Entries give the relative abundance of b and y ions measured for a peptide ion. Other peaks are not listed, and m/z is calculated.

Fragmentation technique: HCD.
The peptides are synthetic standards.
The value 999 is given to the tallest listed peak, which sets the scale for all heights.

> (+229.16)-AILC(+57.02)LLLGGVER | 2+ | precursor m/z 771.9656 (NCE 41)
175.119	639	y1
301.207	999	b1
304.162	60	y2
403.230	30	y3
414.291	579	b2
460.251	70	y4
517.273	180	y5
527.375	370	b3
630.357	140	y6
687.406	609	b4
743.441	160	y7
800.490	589	b5
856.525	150	y8
913.574	360	b6
1016.556	290	y9
1026.658	80	b7
1083.680	50	b8
1129.640	360	y10
1140.701	60	b9
1242.724	230	y11

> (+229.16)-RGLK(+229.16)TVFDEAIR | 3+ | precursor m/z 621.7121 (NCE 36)
175.119	979	y1
288.203	50	y2
359.240	310	y3
386.271	150	b1
457.321	50	b4(2+)
488.283	809	y4
507.845	50	b5(2+)
557.379	110	b6(2+)
630.913	80	b7(2+)
654.380	20	y9(2+)
688.427	999	b8(2+)
710.922	40	y10(2+)
739.432	260	y11(2+)
750.378	100	y6
752.948	420	b9(2+)
788.467	420	b10(2+)
845.009	370	b11(2+)
849.446	30	y7

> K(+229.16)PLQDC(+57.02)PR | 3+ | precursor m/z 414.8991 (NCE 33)
175.119	410	y1
228.163	80	b2(2+)
272.172	350	y2
348.734	70	b4(2+)
432.202	689	y3
443.216	160	y7(2+)
455.318	589	b2
547.229	689	y4
568.402	270	b3
675.288	999	y5
788.372	669	y6

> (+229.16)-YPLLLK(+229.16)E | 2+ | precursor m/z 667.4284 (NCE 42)
366.247	150	y4(2+)
393.234	999	b1
490.286	110	b2
505.318	420	y2
593.902	20	b6(2+)
603.370	240	b3
618.402	360	y3
716.454	200	b4
731.486	240	y4
829.539	80	b5
844.570	90	y5
941.623	450	y6

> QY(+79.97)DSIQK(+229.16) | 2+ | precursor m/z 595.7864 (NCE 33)
372.096	90	b2
376.276	569	y1
487.122	50	b3
504.334	999	y2
574.154	100	b4
617.418	260	y3
704.450	200	y4
819.477	230	y5
1062.507	50	y6

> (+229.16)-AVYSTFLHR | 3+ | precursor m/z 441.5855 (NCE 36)
156.593	30	y2(2+)
175.119	939	y1
213.135	30	y3(2+)
286.669	70	y4(2+)
301.207	460	b1
312.178	290	y2
400.276	999	b2
425.262	519	y3
563.339	390	b3
572.330	340	y4
650.371	190	b4
673.378	170	y5
751.419	130	b5
760.410	120	y6

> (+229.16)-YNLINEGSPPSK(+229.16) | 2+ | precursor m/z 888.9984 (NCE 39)
376.276	160	y1
393.234	240	b1
463.308	50	y2
507.276	509	b2
560.361	230	y3
620.361	460	b3
657.413	999	y4
733.445	240	b4
744.445	90	y5
801.467	140	y6
847.488	130	b5
930.509	50	y7
976.530	100	b6
1033.552	90	b7
1044.552	110	y8
1120.584	140	b8
1157.636	50	y9
1270.720	10	y10
1384.763	10	y11

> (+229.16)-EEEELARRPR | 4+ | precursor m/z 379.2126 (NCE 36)
175.119	579	y1
214.640	40	y3(2+)
256.837	509	y6(3+)
272.172	340	y2
299.851	230	y7(3+)
328.209	200	y5(2+)
342.865	90	y8(3+)
359.213	999	b1
384.751	250	y6(2+)
428.273	180	y3
447.244	60	b9(3+)
449.272	210	y7(2+)
488.255	919	b2
513.794	130	y8(2+)
578.315	140	y9(2+)
617.298	470	b3
746.341	180	b4

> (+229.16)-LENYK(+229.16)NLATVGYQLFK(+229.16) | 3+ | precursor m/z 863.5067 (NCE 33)
262.176	10	y2(2+)
343.254	170	b1
376.276	480	y1
464.279	10	y5(2+)
472.297	170	b2
523.344	639	y2
542.324	10	y7(2+)
553.834	180	b5(2+)
586.340	70	b3
610.856	390	b6(2+)
636.428	430	y3
667.398	639	b7(2+)
684.908	20	y10(2+)
702.916	919	b8(2+)
749.403	50	b4
753.440	999	b9(2+)
764.487	300	y4
802.974	679	b10(2+)
831.485	649	b11(2+)
913.017	320	b12(2+)
920.558	50	y12(2+)
927.550	170	y5
977.046	380	b13(2+)
984.572	639	y6
1002.090	30	y13(2+)
1033.588	200	b14(2+)
1059.112	80	y14(2+)
1083.640	140	y7
1106.661	20	b5
1107.122	50	b15(2+)
1123.633	90	y15(2+)
1184.688	180	y8
1220.704	20	b6
1255.725	100	y9
1333.788	20	b7
1368.809	30	y10
1404.825	30	b8
1482.852	20	y11
1505.873	20	b9

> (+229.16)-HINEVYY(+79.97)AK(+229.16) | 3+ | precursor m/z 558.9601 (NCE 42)
184.118	40	b1(2+)
240.660	50	b2(2+)
297.682	809	b3(2+)
362.203	699	b4(2+)
367.229	999	b1
376.276	490	y1
411.737	40	b5(2+)
427.207	110	y4(2+)
447.313	759	y2
480.313	380	b2
594.356	310	b3
690.343	460	y3
723.399	569	b4
822.467	110	b5
853.406	280	y4
952.474	10	y5
985.530	20	b6